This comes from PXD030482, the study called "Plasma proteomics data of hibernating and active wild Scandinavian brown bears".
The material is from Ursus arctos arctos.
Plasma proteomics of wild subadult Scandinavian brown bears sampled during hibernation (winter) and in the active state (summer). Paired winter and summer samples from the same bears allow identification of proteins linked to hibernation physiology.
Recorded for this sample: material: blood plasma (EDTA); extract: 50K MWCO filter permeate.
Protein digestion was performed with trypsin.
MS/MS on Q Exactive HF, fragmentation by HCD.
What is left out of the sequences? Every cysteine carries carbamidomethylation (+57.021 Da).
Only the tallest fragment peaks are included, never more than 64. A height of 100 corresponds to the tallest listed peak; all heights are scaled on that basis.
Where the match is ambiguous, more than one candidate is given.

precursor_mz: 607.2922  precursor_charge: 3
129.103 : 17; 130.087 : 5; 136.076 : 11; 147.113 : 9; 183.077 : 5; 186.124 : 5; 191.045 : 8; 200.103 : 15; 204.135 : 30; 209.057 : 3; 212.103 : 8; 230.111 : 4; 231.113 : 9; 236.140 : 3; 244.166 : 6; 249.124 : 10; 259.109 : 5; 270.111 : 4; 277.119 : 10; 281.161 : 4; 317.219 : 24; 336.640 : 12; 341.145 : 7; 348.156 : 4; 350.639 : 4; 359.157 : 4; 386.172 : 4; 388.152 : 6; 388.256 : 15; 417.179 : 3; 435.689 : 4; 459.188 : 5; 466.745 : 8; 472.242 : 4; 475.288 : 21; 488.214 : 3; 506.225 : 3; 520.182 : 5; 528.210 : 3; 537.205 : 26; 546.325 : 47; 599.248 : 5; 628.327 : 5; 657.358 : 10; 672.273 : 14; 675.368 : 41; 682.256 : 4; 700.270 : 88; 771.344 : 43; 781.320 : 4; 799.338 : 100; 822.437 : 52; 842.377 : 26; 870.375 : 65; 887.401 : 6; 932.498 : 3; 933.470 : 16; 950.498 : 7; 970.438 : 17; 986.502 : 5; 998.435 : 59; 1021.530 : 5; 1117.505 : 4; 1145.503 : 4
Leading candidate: EGGRDYVAQFEASALGK plus a sodium ion in place of a proton (+21.982 Da), site not determined (90%)
Precursor neutral mass: 1818.855 Da
Peak assignments: y1 at 147.113; y2 at 204.135; y3 at 317.219; y4 at 388.256; y5 at 475.288; y6 at 546.325; y7 at 675.368; y8 at 822.437; y9 at 950.498; y10 at 1021.530; b2 at 209.057; b5 at 537.205; b6 at 700.270; b6(2+) at 350.639; b7 at 799.338; b8 at 870.375; b8(2+) at 435.689; b9 at 998.435; b10 at 1145.503; y1-H2O at 129.103; y1-NH3 at 130.087; y2-H2O at 186.124; y7-H2O at 657.358; y9-NH3 at 933.470; y9-H2O(2+) at 466.745; b2-H2O at 191.045; b5-NH3 at 520.182; b6-H2O at 682.256; b7-H2O at 781.320; a6 at 672.273; a7 at 771.344; a8 at 842.377; a9 at 970.438; a10 at 1117.505; AQ internal at 200.103; FE-CO internal at 249.124; FE-H2O internal at 259.109; FE internal at 277.119; FEA internal at 348.156; EASA internal at 359.157; Imm-Y at 136.076